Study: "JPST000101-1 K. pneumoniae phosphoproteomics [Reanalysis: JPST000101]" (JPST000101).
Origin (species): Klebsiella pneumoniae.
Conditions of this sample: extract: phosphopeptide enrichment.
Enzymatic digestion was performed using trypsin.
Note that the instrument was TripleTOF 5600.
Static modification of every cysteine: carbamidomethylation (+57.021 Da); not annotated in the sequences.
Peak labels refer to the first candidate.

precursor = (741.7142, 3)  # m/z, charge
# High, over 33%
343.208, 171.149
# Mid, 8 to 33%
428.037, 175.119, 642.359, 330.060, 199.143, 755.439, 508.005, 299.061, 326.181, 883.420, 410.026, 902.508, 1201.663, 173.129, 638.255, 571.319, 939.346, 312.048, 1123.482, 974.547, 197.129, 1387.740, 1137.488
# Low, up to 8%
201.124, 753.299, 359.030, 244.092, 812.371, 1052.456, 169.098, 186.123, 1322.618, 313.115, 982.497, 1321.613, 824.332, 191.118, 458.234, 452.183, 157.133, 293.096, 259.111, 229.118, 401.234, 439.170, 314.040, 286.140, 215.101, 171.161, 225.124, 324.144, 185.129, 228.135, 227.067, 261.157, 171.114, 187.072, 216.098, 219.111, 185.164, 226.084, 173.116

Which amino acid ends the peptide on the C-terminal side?
The residue is arginine (R).

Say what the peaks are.
175.12 y(1); 343.21 y(3); 458.23 y(4); 571.32 y(5); 642.36 y(6); 755.44 y(7); 902.51 y(8); 1201.66 y(11); 1387.74 y(12); 199.14 b(2); 1137.49 b(11); 1321.61 b(13); 326.18 y(3)-NH3; 171.15 a(2); 157.13 internal IA-CO; 169.10 internal PA; 171.11 internal VA; 185.13 internal IA; 187.07 internal AD; 191.12 internal AF-CO; 201.12 internal DI-CO; 219.11 internal AF; 229.12 internal DI; 244.09 internal DAG; 261.16 internal FL; 286.14 internal VAD; 324.14 internal HW; 439.17 internal HWD; 1322.62 b(13) iso1

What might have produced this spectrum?
1) VVADAGGEHWDIAFLAIDPAR: 99%

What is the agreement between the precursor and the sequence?
The error is +3.9 ppm, given a calculated m/z of 741.7113.

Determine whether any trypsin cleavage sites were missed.
No, none.

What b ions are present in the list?
b2, b11 and b13.

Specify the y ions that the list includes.
y1, y3, y4, y5, y6, y7, y8, y11 and y12.